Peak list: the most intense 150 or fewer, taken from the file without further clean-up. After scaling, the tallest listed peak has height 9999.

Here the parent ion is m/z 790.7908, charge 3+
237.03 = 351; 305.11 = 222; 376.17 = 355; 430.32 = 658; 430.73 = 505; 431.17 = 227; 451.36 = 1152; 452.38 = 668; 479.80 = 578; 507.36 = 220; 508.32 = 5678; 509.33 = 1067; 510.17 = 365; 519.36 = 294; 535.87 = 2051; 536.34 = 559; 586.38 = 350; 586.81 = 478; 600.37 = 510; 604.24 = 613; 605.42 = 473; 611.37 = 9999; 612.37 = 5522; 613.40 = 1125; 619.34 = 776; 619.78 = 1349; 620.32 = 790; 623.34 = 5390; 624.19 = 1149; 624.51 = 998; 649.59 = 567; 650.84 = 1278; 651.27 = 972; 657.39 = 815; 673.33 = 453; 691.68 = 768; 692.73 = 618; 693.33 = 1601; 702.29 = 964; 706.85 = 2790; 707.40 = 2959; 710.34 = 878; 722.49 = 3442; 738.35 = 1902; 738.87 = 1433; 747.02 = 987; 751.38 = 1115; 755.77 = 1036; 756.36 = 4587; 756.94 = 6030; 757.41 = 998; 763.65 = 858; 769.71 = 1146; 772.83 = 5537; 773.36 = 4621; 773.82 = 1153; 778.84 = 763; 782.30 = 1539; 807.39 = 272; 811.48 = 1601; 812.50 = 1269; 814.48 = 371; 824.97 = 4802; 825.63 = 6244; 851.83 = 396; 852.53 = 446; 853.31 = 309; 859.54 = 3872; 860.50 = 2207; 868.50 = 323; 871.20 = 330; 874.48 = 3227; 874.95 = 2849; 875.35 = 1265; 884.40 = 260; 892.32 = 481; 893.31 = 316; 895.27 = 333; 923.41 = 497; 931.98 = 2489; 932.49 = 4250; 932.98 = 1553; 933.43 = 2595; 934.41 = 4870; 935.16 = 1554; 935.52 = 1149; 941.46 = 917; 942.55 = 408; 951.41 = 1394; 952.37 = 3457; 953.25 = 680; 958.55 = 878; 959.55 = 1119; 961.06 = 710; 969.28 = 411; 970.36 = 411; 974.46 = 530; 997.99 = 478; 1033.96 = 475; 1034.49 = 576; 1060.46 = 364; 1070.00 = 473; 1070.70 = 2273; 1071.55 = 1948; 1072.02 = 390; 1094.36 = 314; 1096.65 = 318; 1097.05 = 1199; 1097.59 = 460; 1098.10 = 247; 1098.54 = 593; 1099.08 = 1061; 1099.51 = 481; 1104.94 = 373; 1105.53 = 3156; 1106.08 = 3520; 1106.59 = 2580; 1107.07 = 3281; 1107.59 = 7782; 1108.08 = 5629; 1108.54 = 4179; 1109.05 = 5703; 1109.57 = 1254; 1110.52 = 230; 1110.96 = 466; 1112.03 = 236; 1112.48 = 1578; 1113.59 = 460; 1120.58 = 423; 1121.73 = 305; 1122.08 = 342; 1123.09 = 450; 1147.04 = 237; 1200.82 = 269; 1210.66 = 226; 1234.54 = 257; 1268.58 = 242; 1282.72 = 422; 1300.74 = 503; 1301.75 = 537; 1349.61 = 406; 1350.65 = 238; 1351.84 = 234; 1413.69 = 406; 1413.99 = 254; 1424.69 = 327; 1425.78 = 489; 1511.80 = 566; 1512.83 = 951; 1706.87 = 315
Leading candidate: [TMTpro]-AFK[TMTpro]DENVVHVDGK[TMTpro]
ID confidence: 99%
Molecular formula: C88[13C]21H175N21[15N]6O30 | Calculated mass: 2369.3525 Da | Precursor error: -0.8 ppm | Explained intensity: 26% | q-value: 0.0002 | Precursor neutral mass: 2369.351 Da
Peak assignments: b8++ (756.94) | y2+ (508.32) | y3+ (623.34) | b9++ (824.97) | b11++ (932.49) | y5+ (859.54) | y4+ (722.49) | b10++ (874.48) | b7++ (707.40) | b4+ (1070.70) | y5+ iso1 (860.50) | b4++ (535.87) | b4+ iso1 (1071.55) | y9++ (650.84) | y1+ (451.36) | y3+ iso1 (624.19) | y2+ iso1 (509.33) | y6+ (958.55) | b6++ (657.39) | y6++ (479.80) | b8+ (1511.80) | y9+ (1300.74) | b1+ (376.17) | y8++ (586.38)

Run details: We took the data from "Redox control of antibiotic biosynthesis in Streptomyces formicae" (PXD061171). Sample species: Streptomyces formicae. The sample was digested using trypsin. Data were collected with CID fragmentation on Orbitrap Eclipse. The fragment scans are low resolution (about ±0.5 m/z).